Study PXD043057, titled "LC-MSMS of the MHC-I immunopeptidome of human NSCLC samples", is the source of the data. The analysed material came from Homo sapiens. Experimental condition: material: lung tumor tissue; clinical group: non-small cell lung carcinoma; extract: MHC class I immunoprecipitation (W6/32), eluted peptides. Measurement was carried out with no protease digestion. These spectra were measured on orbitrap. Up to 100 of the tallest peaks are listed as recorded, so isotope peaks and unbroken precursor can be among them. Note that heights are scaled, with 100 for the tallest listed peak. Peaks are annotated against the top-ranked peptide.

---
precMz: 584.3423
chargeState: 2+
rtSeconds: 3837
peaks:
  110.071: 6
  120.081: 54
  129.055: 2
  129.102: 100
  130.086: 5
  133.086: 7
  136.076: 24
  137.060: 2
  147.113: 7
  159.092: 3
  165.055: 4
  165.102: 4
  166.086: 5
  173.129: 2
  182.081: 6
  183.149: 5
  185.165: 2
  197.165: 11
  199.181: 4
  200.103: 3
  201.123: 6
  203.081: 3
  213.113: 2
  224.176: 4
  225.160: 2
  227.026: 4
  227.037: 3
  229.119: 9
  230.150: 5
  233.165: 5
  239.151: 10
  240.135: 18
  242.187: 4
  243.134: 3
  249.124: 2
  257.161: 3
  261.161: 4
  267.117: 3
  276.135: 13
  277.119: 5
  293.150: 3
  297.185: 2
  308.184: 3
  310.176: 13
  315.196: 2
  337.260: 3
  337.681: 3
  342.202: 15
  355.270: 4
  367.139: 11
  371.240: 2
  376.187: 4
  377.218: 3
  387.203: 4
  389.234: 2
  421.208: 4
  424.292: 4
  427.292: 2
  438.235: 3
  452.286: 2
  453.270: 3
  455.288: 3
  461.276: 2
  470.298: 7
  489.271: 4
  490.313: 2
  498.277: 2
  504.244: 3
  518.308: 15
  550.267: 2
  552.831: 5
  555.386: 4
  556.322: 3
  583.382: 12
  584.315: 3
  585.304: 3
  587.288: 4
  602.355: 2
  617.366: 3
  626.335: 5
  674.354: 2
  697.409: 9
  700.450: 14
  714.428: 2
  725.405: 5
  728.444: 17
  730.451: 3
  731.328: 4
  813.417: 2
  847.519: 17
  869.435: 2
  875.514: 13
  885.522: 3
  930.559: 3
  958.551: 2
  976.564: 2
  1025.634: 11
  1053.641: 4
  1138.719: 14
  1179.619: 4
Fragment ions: 120.08 is imm(F), 136.08 is imm(Y), 342.20 is internal LID, 310.18 is y2, 470.30 is b4, 182.08 is y1, 421.21 is y3-17, 355.27 is b3, 376.19 is internal DIF, 224.18 is b2-18, 242.19 is b2, 489.27 is internal IDIF, 438.24 is y3, 337.26 is b3-18, 730.45 is b6, 453.27 is b4-17, 504.24 is internal DIFQ, 455.29 is internal LIDI, 225.16 is b2-17, 452.29 is b4-18, 813.42 is y6
Proposed peptide: KLIDIFQKY
Reliability: 0.98
Also possible: none in contention
PTMs: none | Chemical formula: C57H90N12O14 | Calculated mass: 1166.6699 Da | Protein: Cyclic GMP-AMP phosphodiesterase SMPDL3A (SMPDL3A, Q92484) | Measured neutral mass: 1166.670 Da
Further peaks fit a co-eluting peptide: RTIFPLFM(ox)K (2+, m/z 584.83): 147.11 is y1, 371.24 is b3, 518.31 is b4, 728.44 is b6, 875.51 is b7